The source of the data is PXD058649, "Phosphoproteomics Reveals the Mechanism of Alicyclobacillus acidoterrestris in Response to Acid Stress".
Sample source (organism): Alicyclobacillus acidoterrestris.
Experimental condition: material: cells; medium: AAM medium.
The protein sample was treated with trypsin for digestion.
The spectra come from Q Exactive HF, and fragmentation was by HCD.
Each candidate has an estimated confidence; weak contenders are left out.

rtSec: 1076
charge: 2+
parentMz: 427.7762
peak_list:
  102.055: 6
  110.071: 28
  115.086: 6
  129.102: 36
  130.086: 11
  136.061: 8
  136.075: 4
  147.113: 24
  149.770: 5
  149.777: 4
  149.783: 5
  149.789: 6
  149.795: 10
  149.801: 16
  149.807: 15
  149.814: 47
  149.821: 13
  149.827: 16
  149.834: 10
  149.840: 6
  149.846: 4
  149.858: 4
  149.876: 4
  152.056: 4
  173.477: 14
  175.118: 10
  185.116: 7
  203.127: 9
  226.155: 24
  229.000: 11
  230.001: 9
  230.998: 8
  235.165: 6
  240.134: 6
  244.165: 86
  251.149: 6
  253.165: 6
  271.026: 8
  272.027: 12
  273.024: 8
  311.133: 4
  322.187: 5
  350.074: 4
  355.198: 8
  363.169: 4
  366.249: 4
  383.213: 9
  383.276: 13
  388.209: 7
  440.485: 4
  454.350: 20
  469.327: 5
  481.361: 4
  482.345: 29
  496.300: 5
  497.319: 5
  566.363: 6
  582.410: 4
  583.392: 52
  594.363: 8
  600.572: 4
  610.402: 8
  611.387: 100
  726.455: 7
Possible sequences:
- RILVEPK [very likely]
Modified residues: none
Elemental formula: C39H71N11O10
Calculated monoisotopic mass: 853.5385 Da
Share of listed intensity explained: 51%
Backbone bonds with an ion: 4 of 6
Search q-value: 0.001
Protein's organism: Alicyclobacillus acidoterrestris
Order not fixed by the main ion series: R1-L3
Ion assignments: 147.113 [y1 +K]; 244.165 [y2 +P]; 383.276 [b3 +RIL]; 482.345 [b4 +V]; 611.387 [b5 +E]; 129.102 [y1-H2O]; 130.086 [y1-NH3]; 226.155 [y2-H2O]; 355.198 [y3-H2O]; 253.165 [b2-NH3]; 366.249 [b3-NH3]; 594.363 [b5-NH3]; 454.350 [a4]; 583.392 [a5]; 102.055 [E immonium]